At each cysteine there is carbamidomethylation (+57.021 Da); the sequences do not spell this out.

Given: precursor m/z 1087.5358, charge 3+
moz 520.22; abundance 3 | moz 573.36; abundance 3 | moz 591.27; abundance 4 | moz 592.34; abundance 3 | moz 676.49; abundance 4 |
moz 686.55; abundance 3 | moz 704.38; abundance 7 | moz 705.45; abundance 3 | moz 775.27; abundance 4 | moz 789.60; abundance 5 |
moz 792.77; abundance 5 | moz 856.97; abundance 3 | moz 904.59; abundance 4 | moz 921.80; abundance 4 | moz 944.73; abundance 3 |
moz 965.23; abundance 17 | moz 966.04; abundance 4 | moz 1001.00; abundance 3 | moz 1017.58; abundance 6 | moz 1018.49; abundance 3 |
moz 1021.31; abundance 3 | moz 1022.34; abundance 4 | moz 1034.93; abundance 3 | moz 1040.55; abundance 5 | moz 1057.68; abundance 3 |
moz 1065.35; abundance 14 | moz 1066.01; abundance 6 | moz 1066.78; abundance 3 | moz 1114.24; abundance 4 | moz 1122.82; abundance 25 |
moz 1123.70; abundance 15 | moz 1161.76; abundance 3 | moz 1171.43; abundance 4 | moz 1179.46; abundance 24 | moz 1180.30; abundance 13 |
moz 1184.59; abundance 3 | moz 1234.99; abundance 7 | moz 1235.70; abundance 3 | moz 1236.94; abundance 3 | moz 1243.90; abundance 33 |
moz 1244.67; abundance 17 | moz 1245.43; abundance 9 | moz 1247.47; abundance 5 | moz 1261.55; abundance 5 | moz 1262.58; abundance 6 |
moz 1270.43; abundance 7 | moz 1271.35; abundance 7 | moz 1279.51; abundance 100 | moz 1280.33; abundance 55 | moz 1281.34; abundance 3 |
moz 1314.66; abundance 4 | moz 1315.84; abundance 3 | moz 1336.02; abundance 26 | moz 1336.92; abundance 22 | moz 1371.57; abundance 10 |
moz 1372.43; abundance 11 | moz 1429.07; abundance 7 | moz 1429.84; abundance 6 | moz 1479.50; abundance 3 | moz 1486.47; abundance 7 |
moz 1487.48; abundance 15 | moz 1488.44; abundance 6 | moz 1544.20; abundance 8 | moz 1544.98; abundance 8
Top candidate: AAFDDAIAELDSLSEESYKDSTLIM[+15.9949]QLLR, probability 0.99
Modifications: oxidation on M25
Formula: C141H226N34O52S
Monoisotopic mass: 3259.5806 Da
Mass error: +1.5 ppm
Matched intensity: 52%
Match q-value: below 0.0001
Measured neutral mass: 3259.586 Da
Residues the ladder does not order: A1-F3, S12-L13, S14-E15, E16-L23, M25-L27, L28-R29
Fragment matches:
mz,ion
520.22,b(5)
591.27,b(6)
676.49,y(5)
704.38,b(7)
705.45,b(7) M+1
775.27,b(8)
789.60,y(6)
856.97,y(14)++
904.59,b(9)
965.23,y(16)++
1017.58,b(10)
1018.49,b(10) M+1
1065.35,y(18)++
1122.82,y(19)++
1179.46,y(20)++
1243.90,y(21)++
1279.51,y(22)++
1314.66,b(13)-H2O
1336.02,y(23)++
1371.57,y(24)++
1486.47,y(26)++
1487.48,b(27)++

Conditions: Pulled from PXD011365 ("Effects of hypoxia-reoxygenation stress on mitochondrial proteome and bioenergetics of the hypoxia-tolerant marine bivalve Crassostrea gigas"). Taxon: Magallana gigas. Experimental condition: material: gill mitochondria; extract: phosphoprotein-enriched mitochondrial proteins. The enzyme used for digestion was trypsin. Fragment tolerance: 0.5 m/z.